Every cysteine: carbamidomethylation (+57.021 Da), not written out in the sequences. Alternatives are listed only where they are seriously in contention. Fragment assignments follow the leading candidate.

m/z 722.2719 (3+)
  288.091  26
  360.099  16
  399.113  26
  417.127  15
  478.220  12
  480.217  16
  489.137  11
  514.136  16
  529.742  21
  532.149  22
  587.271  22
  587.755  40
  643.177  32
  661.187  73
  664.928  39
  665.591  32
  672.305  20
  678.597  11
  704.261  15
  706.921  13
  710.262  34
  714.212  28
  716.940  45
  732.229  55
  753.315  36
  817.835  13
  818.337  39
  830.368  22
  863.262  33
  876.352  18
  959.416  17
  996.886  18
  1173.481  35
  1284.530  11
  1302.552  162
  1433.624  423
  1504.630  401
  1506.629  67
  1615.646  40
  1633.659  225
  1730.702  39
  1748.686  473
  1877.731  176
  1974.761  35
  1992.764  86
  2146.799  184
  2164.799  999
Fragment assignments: y4 478.22; y6 672.31; y8 830.37; y9 959.42; y9 2+ 480.22; y10 2+ 529.74; y11 2+ 587.27; y12 1302.55; y13 1433.62; y14 1504.63; y15 1633.66; y16 1748.69; y17 1877.73; y18 1992.76; y18 2+ 996.89; y18 3+ 664.93; b4 417.13; b5 532.15; b6 661.19; b7 732.23; b8 863.26; y12-H2O 1284.53; y15-H2O 1615.65; y16-H2O 1730.70; y18-H2O 1974.76; b4-H2O 399.11; b5-H2O 514.14; b6-H2O 643.18; b7-H2O 714.21; precursor 2164.80
Best match: GDDEDEAMEDVEGTGHSTDR (very strong)
Modified residues: none
Elemental formula: C82H125N25O42S
Calculated mass: 2163.8135 Da
Precursor mass error: -9.0 ppm
Intensity explained: 85%
Cleavages seen: 13 of 19
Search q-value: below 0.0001
Taxon: Periconia digitata
Measured neutral mass: 2163.794 Da
Residues whose order the peaks leave open: G1-D2, G13-T14, G15-H16, S17-R20

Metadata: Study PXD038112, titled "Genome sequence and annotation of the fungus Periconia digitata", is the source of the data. Taxon: Periconia digitata. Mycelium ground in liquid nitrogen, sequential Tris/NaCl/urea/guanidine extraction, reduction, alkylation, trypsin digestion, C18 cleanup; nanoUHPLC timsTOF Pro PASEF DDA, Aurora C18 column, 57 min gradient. Protease for the digest: trypsin. What were the spectra measured on? timsTOF Pro.